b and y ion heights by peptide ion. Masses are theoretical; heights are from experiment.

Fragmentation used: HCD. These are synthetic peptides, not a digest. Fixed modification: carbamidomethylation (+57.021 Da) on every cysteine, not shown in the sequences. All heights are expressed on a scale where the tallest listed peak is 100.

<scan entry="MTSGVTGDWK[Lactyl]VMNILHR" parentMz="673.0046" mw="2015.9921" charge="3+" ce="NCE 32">
<msms>
  <p moz="175.119" ab="100" ann="y1"/>
  <p moz="233.095" ab="38" ann="b2"/>
  <p moz="312.178" ab="24" ann="y2"/>
  <p moz="377.149" ab="1" ann="b4"/>
  <p moz="425.262" ab="41" ann="y3"/>
  <p moz="441.753" ab="1" ann="y7^2"/>
  <p moz="538.346" ab="7" ann="y4"/>
  <p moz="652.389" ab="24" ann="y5"/>
  <p moz="720.874" ab="7" ann="y11^2"/>
  <p moz="771.398" ab="18" ann="y12^2"/>
  <p moz="783.429" ab="35" ann="y6"/>
  <p moz="849.443" ab="8" ann="y14^2"/>
  <p moz="853.418" ab="37" ann="b15^2"/>
  <p moz="882.498" ab="29" ann="y7"/>
  <p moz="892.959" ab="14" ann="y15^2"/>
  <p moz="1082.614" ab="11" ann="y8"/>
  <p moz="1234.577" ab="3" ann="b11"/>
  <p moz="1268.693" ab="4" ann="y9"/>
  <p moz="1383.720" ab="2" ann="y10"/>
  <p moz="1440.742" ab="4" ann="y11"/>
</msms>
</scan>

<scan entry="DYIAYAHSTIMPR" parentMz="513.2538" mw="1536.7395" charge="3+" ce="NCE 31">
<msms>
  <p moz="175.119" ab="22" ann="y1"/>
  <p moz="272.172" ab="22" ann="y2"/>
  <p moz="279.098" ab="68" ann="b2"/>
  <p moz="309.176" ab="1" ann="y5^2"/>
  <p moz="392.182" ab="7" ann="b3"/>
  <p moz="403.212" ab="21" ann="y3"/>
  <p moz="417.693" ab="1" ann="b7^2"/>
  <p moz="421.221" ab="78" ann="y7^2"/>
  <p moz="456.740" ab="29" ann="y8^2"/>
  <p moz="516.296" ab="15" ann="y4"/>
  <p moz="538.271" ab="37" ann="y9^2"/>
  <p moz="573.790" ab="76" ann="y10^2"/>
  <p moz="617.344" ab="32" ann="y5"/>
  <p moz="630.332" ab="63" ann="y11^2"/>
  <p moz="682.321" ab="1" ann="b12^2"/>
  <p moz="704.376" ab="100" ann="y6"/>
  <p moz="841.435" ab="37" ann="y7"/>
  <p moz="912.472" ab="29" ann="y8"/>
  <p moz="921.410" ab="1" ann="b8"/>
  <p moz="1022.458" ab="1" ann="b9"/>
  <p moz="1075.535" ab="6" ann="y9"/>
  <p moz="1146.572" ab="2" ann="y10"/>
</msms>
</scan>

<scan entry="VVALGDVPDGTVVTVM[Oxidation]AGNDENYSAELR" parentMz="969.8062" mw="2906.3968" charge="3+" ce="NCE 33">
<msms>
  <p moz="175.119" ab="34" ann="y1"/>
  <p moz="199.144" ab="64" ann="b2"/>
  <p moz="270.181" ab="82" ann="b3"/>
  <p moz="288.203" ab="46" ann="y2"/>
  <p moz="383.265" ab="15" ann="b4"/>
  <p moz="417.246" ab="20" ann="y3"/>
  <p moz="440.287" ab="6" ann="b5"/>
  <p moz="488.283" ab="17" ann="y4"/>
  <p moz="555.314" ab="41" ann="b6"/>
  <p moz="575.315" ab="42" ann="y5"/>
  <p moz="654.382" ab="33" ann="b7"/>
  <p moz="738.378" ab="29" ann="y6"/>
  <p moz="743.317" ab="4" ann="y13^2"/>
  <p moz="852.421" ab="30" ann="y7"/>
  <p moz="981.464" ab="47" ann="y8"/>
  <p moz="1024.531" ab="20" ann="b11"/>
  <p moz="1096.491" ab="37" ann="y9"/>
  <p moz="1123.599" ab="10" ann="b12"/>
  <p moz="1127.518" ab="8" ann="y21^2"/>
  <p moz="1210.533" ab="30" ann="y10"/>
  <p moz="1267.555" ab="100" ann="y11"/>
  <p moz="1338.592" ab="79" ann="y12"/>
  <p moz="1485.627" ab="40" ann="y13"/>
  <p moz="1584.696" ab="12" ann="y14"/>
  <p moz="1685.744" ab="18" ann="y15"/>
  <p moz="1784.812" ab="7" ann="y16"/>
</msms>
</scan>

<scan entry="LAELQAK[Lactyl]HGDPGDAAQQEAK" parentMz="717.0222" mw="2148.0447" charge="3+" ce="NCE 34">
<msms>
  <p moz="147.113" ab="19" ann="y1"/>
  <p moz="185.128" ab="69" ann="b2"/>
  <p moz="218.150" ab="17" ann="y2"/>
  <p moz="314.171" ab="44" ann="b3"/>
  <p moz="347.193" ab="8" ann="y3"/>
  <p moz="427.255" ab="5" ann="b4"/>
  <p moz="459.220" ab="2" ann="y9^2"/>
  <p moz="475.251" ab="14" ann="y4"/>
  <p moz="507.746" ab="17" ann="y10^2"/>
  <p moz="603.310" ab="12" ann="y5"/>
  <p moz="662.300" ab="16" ann="y13^2"/>
  <p moz="674.347" ab="16" ann="y6"/>
  <p moz="745.384" ab="27" ann="y7"/>
  <p moz="762.358" ab="12" ann="y14^2"/>
  <p moz="797.876" ab="13" ann="y15^2"/>
  <p moz="860.411" ab="15" ann="y8"/>
  <p moz="861.906" ab="6" ann="y16^2"/>
  <p moz="917.432" ab="16" ann="y9"/>
  <p moz="918.448" ab="19" ann="y17^2"/>
  <p moz="982.969" ab="20" ann="y18^2"/>
  <p moz="1014.485" ab="100" ann="y10"/>
  <p moz="1018.488" ab="16" ann="y19^2"/>
  <p moz="1129.512" ab="8" ann="y11"/>
  <p moz="1135.574" ab="17" ann="b10"/>
  <p moz="1186.533" ab="29" ann="y12"/>
  <p moz="1323.592" ab="24" ann="y13"/>
  <p moz="1523.708" ab="3" ann="y14"/>
</msms>
</scan>

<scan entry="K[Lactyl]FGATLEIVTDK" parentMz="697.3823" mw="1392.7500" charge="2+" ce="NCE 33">
<msms>
  <p moz="147.113" ab="77" ann="y1"/>
  <p moz="262.140" ab="17" ann="y2"/>
  <p moz="348.192" ab="25" ann="b2"/>
  <p moz="363.187" ab="40" ann="y3"/>
  <p moz="405.213" ab="42" ann="b3"/>
  <p moz="462.256" ab="37" ann="y4"/>
  <p moz="476.250" ab="6" ann="b4"/>
  <p moz="575.340" ab="24" ann="y5"/>
  <p moz="704.383" ab="16" ann="y6"/>
  <p moz="817.467" ab="17" ann="y7"/>
  <p moz="819.425" ab="3" ann="b7"/>
  <p moz="918.514" ab="26" ann="y8"/>
  <p moz="989.551" ab="7" ann="y9"/>
  <p moz="1046.573" ab="100" ann="y10"/>
  <p moz="1193.641" ab="35" ann="y11"/>
  <p moz="1247.652" ab="3" ann="b11"/>
</msms>
</scan>

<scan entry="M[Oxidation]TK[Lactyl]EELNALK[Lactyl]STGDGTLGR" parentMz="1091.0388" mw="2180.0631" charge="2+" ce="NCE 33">
<msms>
  <p moz="175.119" ab="14" ann="y1"/>
  <p moz="232.140" ab="17" ann="y2"/>
  <p moz="249.090" ab="8" ann="b2"/>
  <p moz="345.224" ab="8" ann="y3"/>
  <p moz="446.272" ab="3" ann="y4"/>
  <p moz="449.206" ab="38" ann="b3"/>
  <p moz="503.294" ab="74" ann="y5"/>
  <p moz="578.249" ab="15" ann="b4"/>
  <p moz="618.321" ab="6" ann="y6"/>
  <p moz="675.342" ab="31" ann="y7"/>
  <p moz="707.292" ab="15" ann="b5"/>
  <p moz="776.390" ab="26" ann="y8"/>
  <p moz="820.376" ab="7" ann="b6"/>
  <p moz="863.422" ab="100" ann="y9"/>
  <p moz="868.406" ab="2" ann="b15^2"/>
  <p moz="934.419" ab="3" ann="b7"/>
  <p moz="1005.456" ab="12" ann="b8"/>
  <p moz="1063.538" ab="73" ann="y10"/>
  <p moz="1176.622" ab="50" ann="y11"/>
  <p moz="1247.659" ab="42" ann="y12"/>
  <p moz="1361.702" ab="58" ann="y13"/>
  <p moz="1474.786" ab="28" ann="y14"/>
  <p moz="1603.829" ab="27" ann="y15"/>
  <p moz="1732.871" ab="17" ann="y16"/>
  <p moz="1932.987" ab="4" ann="y17"/>
</msms>
</scan>

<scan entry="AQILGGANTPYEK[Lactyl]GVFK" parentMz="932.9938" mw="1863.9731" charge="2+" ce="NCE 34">
<msms>
  <p moz="147.113" ab="8" ann="y1"/>
  <p moz="200.103" ab="100" ann="b2"/>
  <p moz="294.181" ab="10" ann="y2"/>
  <p moz="313.187" ab="39" ann="b3"/>
  <p moz="393.250" ab="2" ann="y3"/>
  <p moz="426.271" ab="2" ann="b4"/>
  <p moz="450.271" ab="15" ann="y4"/>
  <p moz="483.293" ab="2" ann="b5"/>
  <p moz="520.277" ab="1" ann="y8^2"/>
  <p moz="611.351" ab="1" ann="b7"/>
  <p moz="650.387" ab="16" ann="y5"/>
  <p moz="779.430" ab="8" ann="y6"/>
  <p moz="826.442" ab="1" ann="b9"/>
  <p moz="833.446" ab="5" ann="y15^2"/>
  <p moz="942.493" ab="3" ann="y7"/>
  <p moz="1039.546" ab="49" ann="y8"/>
  <p moz="1140.594" ab="11" ann="y9"/>
  <p moz="1254.636" ab="12" ann="y10"/>
  <p moz="1325.674" ab="5" ann="y11"/>
  <p moz="1382.695" ab="9" ann="y12"/>
  <p moz="1439.717" ab="32" ann="y13"/>
  <p moz="1552.801" ab="12" ann="y14"/>
  <p moz="1665.885" ab="3" ann="y15"/>
</msms>
</scan>

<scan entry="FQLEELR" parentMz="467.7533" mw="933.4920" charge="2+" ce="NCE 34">
<msms>
  <p moz="175.119" ab="19" ann="y1"/>
  <p moz="276.134" ab="23" ann="b2"/>
  <p moz="288.203" ab="32" ann="y2"/>
  <p moz="389.218" ab="1" ann="b3"/>
  <p moz="417.246" ab="16" ann="y3"/>
  <p moz="546.288" ab="29" ann="y4"/>
  <p moz="659.372" ab="100" ann="y5"/>
  <p moz="787.431" ab="13" ann="y6"/>
</msms>
</scan>

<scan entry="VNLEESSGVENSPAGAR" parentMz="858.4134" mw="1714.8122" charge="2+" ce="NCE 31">
<msms>
  <p moz="175.119" ab="37" ann="y1"/>
  <p moz="214.119" ab="100" ann="b2"/>
  <p moz="246.156" ab="7" ann="y2"/>
  <p moz="303.178" ab="10" ann="y3"/>
  <p moz="327.203" ab="35" ann="b3"/>
  <p moz="456.245" ab="12" ann="b4"/>
  <p moz="471.267" ab="39" ann="y5"/>
  <p moz="558.299" ab="12" ann="y6"/>
  <p moz="585.288" ab="4" ann="b5"/>
  <p moz="672.342" ab="31" ann="y7"/>
  <p moz="751.858" ab="2" ann="y15^2"/>
  <p moz="759.352" ab="2" ann="b7"/>
  <p moz="801.385" ab="39" ann="y8"/>
  <p moz="808.879" ab="2" ann="y16^2"/>
  <p moz="816.373" ab="3" ann="b8"/>
  <p moz="900.453" ab="12" ann="y9"/>
  <p moz="915.442" ab="4" ann="b9"/>
  <p moz="957.475" ab="56" ann="y10"/>
  <p moz="1044.484" ab="31" ann="b10"/>
  <p moz="1044.507" ab="31" ann="y11"/>
  <p moz="1131.539" ab="43" ann="y12"/>
  <p moz="1260.582" ab="42" ann="y13"/>
  <p moz="1389.624" ab="16" ann="y14"/>
  <p moz="1502.708" ab="4" ann="y15"/>
  <p moz="1616.751" ab="1" ann="y16"/>
</msms>
</scan>

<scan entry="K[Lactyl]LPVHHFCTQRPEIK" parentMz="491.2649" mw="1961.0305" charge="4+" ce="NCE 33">
<msms>
  <p moz="147.113" ab="100" ann="y1"/>
  <p moz="260.197" ab="68" ann="y2"/>
  <p moz="291.171" ab="14" ann="y7^3"/>
  <p moz="314.207" ab="10" ann="b2"/>
  <p moz="486.292" ab="6" ann="y4"/>
  <p moz="770.452" ab="7" ann="y6"/>
  <p moz="871.500" ab="9" ann="y7"/>
</msms>
</scan>

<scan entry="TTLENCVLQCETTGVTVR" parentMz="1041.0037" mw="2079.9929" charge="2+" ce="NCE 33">
<msms>
  <p moz="175.119" ab="44" ann="y1"/>
  <p moz="203.103" ab="13" ann="b2"/>
  <p moz="274.187" ab="8" ann="y2"/>
  <p moz="375.235" ab="26" ann="y3"/>
  <p moz="531.325" ab="16" ann="y5"/>
  <p moz="559.272" ab="6" ann="b5"/>
  <p moz="632.373" ab="15" ann="y6"/>
  <p moz="733.420" ab="18" ann="y7"/>
  <p moz="818.371" ab="6" ann="b7"/>
  <p moz="862.463" ab="23" ann="y8"/>
  <p moz="1022.494" ab="64" ann="y9"/>
  <p moz="1150.552" ab="52" ann="y10"/>
  <p moz="1263.636" ab="100" ann="y11"/>
  <p moz="1362.705" ab="25" ann="y12"/>
  <p moz="1522.735" ab="17" ann="y13"/>
  <p moz="1636.778" ab="20" ann="y14"/>
</msms>
</scan>

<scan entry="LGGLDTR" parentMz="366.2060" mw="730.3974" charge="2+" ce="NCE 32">
<msms>
  <p moz="171.113" ab="1" ann="b2"/>
  <p moz="175.119" ab="8" ann="y1"/>
  <p moz="228.134" ab="38" ann="b3"/>
  <p moz="252.642" ab="2" ann="y4^2"/>
  <p moz="276.167" ab="100" ann="y2"/>
  <p moz="309.664" ab="1" ann="y6^2"/>
  <p moz="341.218" ab="1" ann="b4"/>
  <p moz="391.194" ab="35" ann="y3"/>
  <p moz="456.245" ab="1" ann="b5"/>
  <p moz="504.278" ab="98" ann="y4"/>
  <p moz="618.321" ab="75" ann="y6"/>
</msms>
</scan>

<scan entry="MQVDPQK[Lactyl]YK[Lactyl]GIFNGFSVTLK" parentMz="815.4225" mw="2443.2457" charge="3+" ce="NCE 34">
<msms>
  <p moz="147.113" ab="21" ann="y1"/>
  <p moz="260.106" ab="81" ann="b2"/>
  <p moz="260.197" ab="16" ann="y2"/>
  <p moz="359.175" ab="17" ann="b3"/>
  <p moz="361.245" ab="45" ann="y3"/>
  <p moz="450.218" ab="10" ann="b7^2"/>
  <p moz="460.313" ab="14" ann="y4"/>
  <p moz="474.202" ab="36" ann="b4"/>
  <p moz="547.345" ab="36" ann="y5"/>
  <p moz="571.254" ab="5" ann="b5"/>
  <p moz="660.319" ab="5" ann="b10^2"/>
  <p moz="694.413" ab="13" ann="y6"/>
  <p moz="699.313" ab="19" ann="b6"/>
  <p moz="751.435" ab="48" ann="y7"/>
  <p moz="865.478" ab="57" ann="y8"/>
  <p moz="899.429" ab="49" ann="b7"/>
  <p moz="986.033" ab="4" ann="y16^2"/>
  <p moz="1012.546" ab="100" ann="y9"/>
  <p moz="1062.492" ab="42" ann="b8"/>
  <p moz="1125.630" ab="19" ann="y10"/>
  <p moz="1182.652" ab="100" ann="y11"/>
  <p moz="1262.609" ab="7" ann="b9"/>
  <p moz="1319.630" ab="17" ann="b10"/>
  <p moz="1382.768" ab="20" ann="y12"/>
  <p moz="1432.714" ab="2" ann="b11"/>
  <p moz="1545.831" ab="13" ann="y13"/>
  <p moz="1745.947" ab="3" ann="y14"/>
</msms>
</scan>